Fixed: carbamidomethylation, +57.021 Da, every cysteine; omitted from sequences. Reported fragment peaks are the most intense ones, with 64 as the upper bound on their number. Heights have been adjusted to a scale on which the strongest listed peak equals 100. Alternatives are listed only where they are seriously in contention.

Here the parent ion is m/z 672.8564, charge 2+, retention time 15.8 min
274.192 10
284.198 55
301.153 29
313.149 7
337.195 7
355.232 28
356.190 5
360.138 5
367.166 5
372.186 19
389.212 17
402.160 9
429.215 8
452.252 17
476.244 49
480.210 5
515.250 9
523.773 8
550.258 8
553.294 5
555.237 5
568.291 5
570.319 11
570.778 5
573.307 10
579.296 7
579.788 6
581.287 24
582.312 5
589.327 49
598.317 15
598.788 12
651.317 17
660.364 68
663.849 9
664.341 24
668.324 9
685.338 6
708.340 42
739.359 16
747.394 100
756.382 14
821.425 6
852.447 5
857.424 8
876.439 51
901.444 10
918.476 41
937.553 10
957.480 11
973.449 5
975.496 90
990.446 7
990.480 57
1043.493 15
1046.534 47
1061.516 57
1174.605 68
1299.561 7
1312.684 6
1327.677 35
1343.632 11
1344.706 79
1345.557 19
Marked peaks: y7 747.394 | precursor 1344.706 | y11 1174.605 | y6 660.364 | y9 990.480 | y10 1061.516 | b3 284.198 | y8 876.439 | y5 589.327 | y4 476.244 | b4 355.232 | precursor-NH3++ 664.341 | b6-NH3 581.287 | y3-NH3 372.186 | y3 389.212 | b5-NH3 452.252 | b8-NH3 739.359 | b6 598.317 | b8 756.382 | a6 570.319 | precursor-H2O++ 663.849 | b7-NH3 668.324 | internal ANES 402.160 | b9-NH3 852.447 | y9-NH3 973.449
Candidate sequences:
* GIIANESALSDVR (firm)
Modified residues: none; Chemical formula: C56H97N17O21; Monoisotopic mass: 1343.7045 Da; Precursor mass error: -4.6 ppm; Matched intensity: 61%; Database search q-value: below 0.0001; Protein: Citrate synthase (Amuc_1572, B2ULK6); Organism: Akkermansia muciniphila; Observed mass: 1343.698 Da

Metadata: Species sampled: Akkermansia muciniphila ATCC BAA-835. Recorded for this sample: strain: ATCC BAA-835; treatment: monoculture; medium: BHI base medium; material: cell pellet; time: 24 h. Enzymatic digestion was performed using trypsin. Instrument = timsTOF Pro.